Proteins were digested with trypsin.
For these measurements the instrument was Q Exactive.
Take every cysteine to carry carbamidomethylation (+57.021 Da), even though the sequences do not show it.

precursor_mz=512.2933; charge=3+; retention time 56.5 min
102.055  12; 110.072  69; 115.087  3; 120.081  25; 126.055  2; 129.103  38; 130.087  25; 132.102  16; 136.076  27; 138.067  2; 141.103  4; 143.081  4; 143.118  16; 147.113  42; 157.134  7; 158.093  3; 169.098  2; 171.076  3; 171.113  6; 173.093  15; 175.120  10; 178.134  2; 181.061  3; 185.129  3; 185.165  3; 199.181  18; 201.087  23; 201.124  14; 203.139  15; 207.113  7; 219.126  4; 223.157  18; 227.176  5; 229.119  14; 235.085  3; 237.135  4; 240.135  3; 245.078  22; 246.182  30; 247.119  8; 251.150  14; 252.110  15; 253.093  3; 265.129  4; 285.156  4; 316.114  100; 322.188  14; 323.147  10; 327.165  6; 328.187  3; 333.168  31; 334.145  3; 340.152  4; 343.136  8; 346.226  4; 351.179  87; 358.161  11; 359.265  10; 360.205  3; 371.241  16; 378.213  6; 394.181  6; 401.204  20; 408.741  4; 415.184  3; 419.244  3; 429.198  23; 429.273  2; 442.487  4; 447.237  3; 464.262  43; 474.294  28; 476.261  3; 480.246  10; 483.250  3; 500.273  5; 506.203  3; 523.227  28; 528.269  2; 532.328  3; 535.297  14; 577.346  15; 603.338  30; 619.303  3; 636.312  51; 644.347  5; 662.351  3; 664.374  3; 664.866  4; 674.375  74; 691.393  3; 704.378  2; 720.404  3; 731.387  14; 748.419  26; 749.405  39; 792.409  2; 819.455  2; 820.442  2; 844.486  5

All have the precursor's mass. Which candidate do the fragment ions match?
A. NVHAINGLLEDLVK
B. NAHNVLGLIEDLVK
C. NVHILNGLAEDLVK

Option C: NVHILNGLAEDLVK. Matched b and y ions per candidate: 8 for A, 7 for B and 12 for C.

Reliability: secure, 98%
Ion assignments: {"147.11": "y1", "246.18": "y2", "359.27": "y3", "474.29": "y4", "603.34": "y5", "674.38": "y6", "844.49": "y8", "351.18": "b3", "464.26": "b4", "577.35": "b5", "691.39": "b6", "748.42": "b7", "129.10": "y1-H2O", "130.09": "y1-NH3", "333.17": "b3-H2O", "447.24": "b4-NH3", "731.39": "b7-NH3", "285.16": "internal LNG", "316.11": "internal AED", "328.19": "internal DLV", "340.15": "internal EDL-H2O", "358.16": "internal EDL", "429.20": "internal LAED", "102.06": "immonium E", "110.07": "immonium H"}